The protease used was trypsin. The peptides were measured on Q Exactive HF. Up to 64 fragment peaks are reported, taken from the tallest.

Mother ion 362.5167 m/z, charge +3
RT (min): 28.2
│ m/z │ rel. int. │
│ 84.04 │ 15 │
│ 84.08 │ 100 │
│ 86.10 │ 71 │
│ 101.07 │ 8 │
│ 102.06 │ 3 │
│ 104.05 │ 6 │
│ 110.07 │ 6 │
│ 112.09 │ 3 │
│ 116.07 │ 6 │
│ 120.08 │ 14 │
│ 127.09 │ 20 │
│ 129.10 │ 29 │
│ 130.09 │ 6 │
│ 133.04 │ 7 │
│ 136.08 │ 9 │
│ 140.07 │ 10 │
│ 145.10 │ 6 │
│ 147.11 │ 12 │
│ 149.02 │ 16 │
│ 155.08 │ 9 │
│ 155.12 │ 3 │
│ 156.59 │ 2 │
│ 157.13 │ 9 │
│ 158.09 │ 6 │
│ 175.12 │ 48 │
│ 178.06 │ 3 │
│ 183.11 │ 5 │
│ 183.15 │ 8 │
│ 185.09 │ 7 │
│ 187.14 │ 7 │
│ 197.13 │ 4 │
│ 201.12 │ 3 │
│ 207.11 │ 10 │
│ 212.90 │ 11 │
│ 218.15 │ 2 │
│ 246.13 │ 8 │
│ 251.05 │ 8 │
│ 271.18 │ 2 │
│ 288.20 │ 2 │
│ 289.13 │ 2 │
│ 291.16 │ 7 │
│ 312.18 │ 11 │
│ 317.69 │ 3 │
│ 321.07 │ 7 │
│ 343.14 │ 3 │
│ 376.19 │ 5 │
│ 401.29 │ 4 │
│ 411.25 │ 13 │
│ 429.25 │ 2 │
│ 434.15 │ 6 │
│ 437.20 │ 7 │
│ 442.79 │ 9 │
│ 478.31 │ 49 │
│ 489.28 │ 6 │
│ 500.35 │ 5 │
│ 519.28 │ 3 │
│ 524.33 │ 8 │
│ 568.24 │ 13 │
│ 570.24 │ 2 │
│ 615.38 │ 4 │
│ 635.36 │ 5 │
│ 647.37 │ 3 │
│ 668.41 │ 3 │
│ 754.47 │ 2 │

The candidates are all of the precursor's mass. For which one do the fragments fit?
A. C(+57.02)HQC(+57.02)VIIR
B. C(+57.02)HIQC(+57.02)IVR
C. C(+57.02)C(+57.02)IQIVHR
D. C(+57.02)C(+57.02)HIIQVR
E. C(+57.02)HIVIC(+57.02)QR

The answer is C(+57.02)C(+57.02)IQIVHR, option C. Compare the matched b and y ions: 4 for A, 1 for B, 7 for C, 2 for D and 1 for E.

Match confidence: 0.99
Annotation: 84.04 imm Q-NH3; 86.10 imm L/I; 101.07 imm Q; 110.07 imm H; 112.09 imm R-NH3; 133.04 a1; 156.59 y2++; 158.09 y1-NH3; 175.12 y1; 312.18 y2; 321.07 b2; 411.25 y3; 434.15 b3; 524.33 y4; 635.36 y5-NH3